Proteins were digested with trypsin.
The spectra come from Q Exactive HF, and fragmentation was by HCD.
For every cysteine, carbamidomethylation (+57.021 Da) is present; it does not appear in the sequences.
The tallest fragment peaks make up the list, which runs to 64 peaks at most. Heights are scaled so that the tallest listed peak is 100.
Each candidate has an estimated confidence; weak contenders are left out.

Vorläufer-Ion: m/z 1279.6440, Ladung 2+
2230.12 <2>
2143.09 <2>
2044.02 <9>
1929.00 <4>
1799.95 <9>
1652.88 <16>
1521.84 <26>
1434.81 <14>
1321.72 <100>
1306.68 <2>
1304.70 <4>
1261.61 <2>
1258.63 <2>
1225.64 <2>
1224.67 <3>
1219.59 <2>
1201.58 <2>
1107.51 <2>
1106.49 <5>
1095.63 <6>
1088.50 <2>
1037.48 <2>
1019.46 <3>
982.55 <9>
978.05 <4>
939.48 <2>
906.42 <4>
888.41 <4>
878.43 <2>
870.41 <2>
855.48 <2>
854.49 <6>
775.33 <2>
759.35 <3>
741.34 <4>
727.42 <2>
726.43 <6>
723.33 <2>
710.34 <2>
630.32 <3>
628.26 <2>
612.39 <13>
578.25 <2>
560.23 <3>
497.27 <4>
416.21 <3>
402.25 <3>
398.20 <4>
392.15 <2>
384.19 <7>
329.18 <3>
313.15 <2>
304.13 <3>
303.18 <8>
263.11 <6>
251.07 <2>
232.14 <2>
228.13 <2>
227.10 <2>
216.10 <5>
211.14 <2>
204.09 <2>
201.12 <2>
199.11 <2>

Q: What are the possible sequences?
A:
* SGALSVDEFMSLPELQQNPLVQR (confidence 99%)

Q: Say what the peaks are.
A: 199.11 PE-CO internal, 201.12 LS internal, 211.14 LP internal, 216.10 b3, 227.10 PE internal, 228.13 VQ internal, 303.18 y2, 329.18 b4, 392.15 DEF internal, 398.20 b5-H2O, 402.25 y3, 416.21 b5, 497.27 b6-H2O, 612.39 y5, 630.32 b7, 710.34 PELQQN internal, 726.43 y6, 741.34 b8-H2O, 759.35 b8, 854.49 y7, 878.43 a9, 888.41 b9-H2O, 906.42 b9, 982.55 y8, 1019.46 b10-H2O, 1037.48 b10, 1095.63 y9, 1106.49 b11-H2O, 1219.59 b12-H2O, 1224.67 y10, 1304.70 y11-NH3, 1321.72 y11, 1434.81 y12, 1521.84 y13, 1652.88 y14, 1799.95 y15, 1929.00 y16, 2044.02 y17, 2143.09 y18, 2230.12 y19

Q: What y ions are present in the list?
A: y2, y3, y5, y6, y7, y8, y9, y10, y11, y12, y13, y14, y15, y16, y17, y18 and y19.